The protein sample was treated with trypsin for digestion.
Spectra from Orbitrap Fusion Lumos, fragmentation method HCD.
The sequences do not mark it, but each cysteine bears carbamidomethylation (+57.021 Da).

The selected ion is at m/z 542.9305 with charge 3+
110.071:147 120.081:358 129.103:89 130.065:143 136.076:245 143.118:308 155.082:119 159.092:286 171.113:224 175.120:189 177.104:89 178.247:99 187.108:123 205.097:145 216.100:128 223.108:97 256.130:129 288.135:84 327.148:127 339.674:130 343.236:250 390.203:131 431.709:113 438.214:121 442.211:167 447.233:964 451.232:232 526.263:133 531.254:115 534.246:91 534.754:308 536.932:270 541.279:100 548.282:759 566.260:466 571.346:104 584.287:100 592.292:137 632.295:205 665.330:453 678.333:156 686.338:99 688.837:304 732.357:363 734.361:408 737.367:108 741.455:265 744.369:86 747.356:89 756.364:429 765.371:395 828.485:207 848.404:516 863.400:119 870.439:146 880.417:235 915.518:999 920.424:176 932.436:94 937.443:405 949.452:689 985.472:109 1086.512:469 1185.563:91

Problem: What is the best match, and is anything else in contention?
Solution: PGTWVHTNWTGTGGR (prob. 0.99)

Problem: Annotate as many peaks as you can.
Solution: 447.233 is y_5 | 548.282 is y_6 | 949.452 is y_9 | 848.404 is y_8 | 1086.512 is y_10 | 756.364 is y_14-H2O^2+ | 734.361 is y_7 | 765.371 is y_14^2+ | 534.754 is y_10-H2O^2+ | 159.092 is imm W | 536.932 is precursor-H2O^3+ | 175.120 is y_1 | 442.211 is b_4 | 678.333 is b_6 | 110.071 is imm H | 339.674 is b_6^2+ | 256.130 is b_3 | 216.100 is internal TN | 438.214 is b_8-H2O^2+ | 155.082 is b_2 | 531.254 is y_6-NH3 | 584.287 is y_11-H2O^2+ | 541.279 is b_5 | 686.338 is y_12^2+ | 288.135 is internal TW

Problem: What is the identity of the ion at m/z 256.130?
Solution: m/z 256.130: b_3, the first 3 residues (PGT), charge 1+.

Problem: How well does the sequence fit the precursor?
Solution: Calculated m/z: 542.9306; error: -0.1 ppm.

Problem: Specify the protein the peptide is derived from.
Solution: 6-phosphogluconate dehydrogenase, decarboxylating (T25B9.9, Q17761), residues 462 to 476.

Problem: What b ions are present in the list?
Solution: b2, b3, b4, b5 and b6.